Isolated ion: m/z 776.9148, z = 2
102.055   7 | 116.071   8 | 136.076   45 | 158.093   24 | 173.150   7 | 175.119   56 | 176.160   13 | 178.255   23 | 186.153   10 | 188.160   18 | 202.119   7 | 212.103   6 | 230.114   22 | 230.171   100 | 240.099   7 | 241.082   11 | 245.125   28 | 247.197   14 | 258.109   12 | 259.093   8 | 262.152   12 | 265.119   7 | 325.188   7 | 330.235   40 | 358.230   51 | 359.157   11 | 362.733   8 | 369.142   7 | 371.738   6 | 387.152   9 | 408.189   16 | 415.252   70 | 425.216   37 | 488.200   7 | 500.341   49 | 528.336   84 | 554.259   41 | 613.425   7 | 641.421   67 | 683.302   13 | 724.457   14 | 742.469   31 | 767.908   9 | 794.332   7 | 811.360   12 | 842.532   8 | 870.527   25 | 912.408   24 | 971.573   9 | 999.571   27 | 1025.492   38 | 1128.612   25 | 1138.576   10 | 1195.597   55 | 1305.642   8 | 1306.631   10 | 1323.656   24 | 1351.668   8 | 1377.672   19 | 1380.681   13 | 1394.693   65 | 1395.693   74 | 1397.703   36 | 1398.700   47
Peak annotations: y1 175.119, y2 262.152, y3 425.216, y4 554.259, y5 683.302, y6 811.360, y7 912.408, y8 1025.492, y9 1138.576, y10 1195.597, b1 358.230, b2 415.252, b3 528.336, b4 641.421, b5 742.469, b6 870.527, b7 999.571, b8 1128.612, y1-NH3 158.093, y2-NH3 245.125, y3-NH3 408.189, y6-NH3 794.332, b5-H2O 724.457, a1 330.235, a3 500.341, a4 613.425, a6 842.532, a7 971.573, p-H2O++ 767.908, int. TQ-CO 202.119, int. TQ-H2O 212.103, int. TQ 230.114, int. QE-H2O 240.099, int. EE-H2O 241.082, int. QE 258.109, int. EE 259.093, int. TQE 359.157, int. QEE-H2O 369.142, int. QEE 387.152, int. TQEE 488.200, imm. E 102.055, imm. Y 136.076, cleaved tag 230.171
Shortlist:
#1 [TMT6plex]-QGILTQEEYSR: 0.99
Molecular formula: C64[13C]4H110N17[15N]O23
Calculated monoisotopic mass: 1551.8096 Da
Intensity explained: 73%
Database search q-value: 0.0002
Protein match: SHOCT domain-containing protein (Dhaf_1384, B8G2C2)
Protein positions: 92-102
Species: Desulfitobacterium hafniense

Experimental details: This sample is of Desulfitobacterium hafniense DCB-2 origin. Sample conditions: strain: DCB-2; material: cells; extract: OFF-Gel peptide fraction; fraction: 02. For digestion, trypsin was used. The mass spectrometer used was Orbitrap Fusion Lumos, with HCD as the fragmentation method.